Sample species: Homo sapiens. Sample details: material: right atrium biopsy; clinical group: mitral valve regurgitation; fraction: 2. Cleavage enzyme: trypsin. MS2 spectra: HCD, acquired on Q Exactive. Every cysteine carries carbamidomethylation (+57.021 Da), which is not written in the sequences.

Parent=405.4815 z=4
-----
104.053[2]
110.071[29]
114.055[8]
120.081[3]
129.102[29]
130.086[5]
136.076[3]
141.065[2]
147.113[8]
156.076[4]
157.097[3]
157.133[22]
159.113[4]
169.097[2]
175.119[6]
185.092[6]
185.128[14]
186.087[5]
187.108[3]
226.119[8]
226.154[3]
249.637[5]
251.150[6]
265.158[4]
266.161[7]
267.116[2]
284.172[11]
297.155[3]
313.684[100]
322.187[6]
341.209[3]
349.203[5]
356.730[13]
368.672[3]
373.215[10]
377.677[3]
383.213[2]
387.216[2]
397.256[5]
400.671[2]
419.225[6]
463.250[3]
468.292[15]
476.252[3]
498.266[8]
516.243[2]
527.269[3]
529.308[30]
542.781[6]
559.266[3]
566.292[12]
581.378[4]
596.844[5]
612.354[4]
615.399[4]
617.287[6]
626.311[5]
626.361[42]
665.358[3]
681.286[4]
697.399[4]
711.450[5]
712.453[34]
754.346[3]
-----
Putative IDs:
* (ac)-AANKPKGQNSLALHK (prob. 0.99)
Modifications: acetylation on the N-terminus
Chemical formula: C70H119N23O21
Intensity explained: 24%
Cleavages seen: 9 of 14
Fragment ions:
H immonium	110.071
b1	114.055
y1-H2O	129.102
y1-NH3	130.086
y1	147.113
a2	157.097
b2	185.092
y2-H2O	266.161
y2	284.172
y7-NH3(2+)	383.213
y3	397.256
y4	468.292
b9(2+)	476.252
y5	581.378
y11(2+)	596.844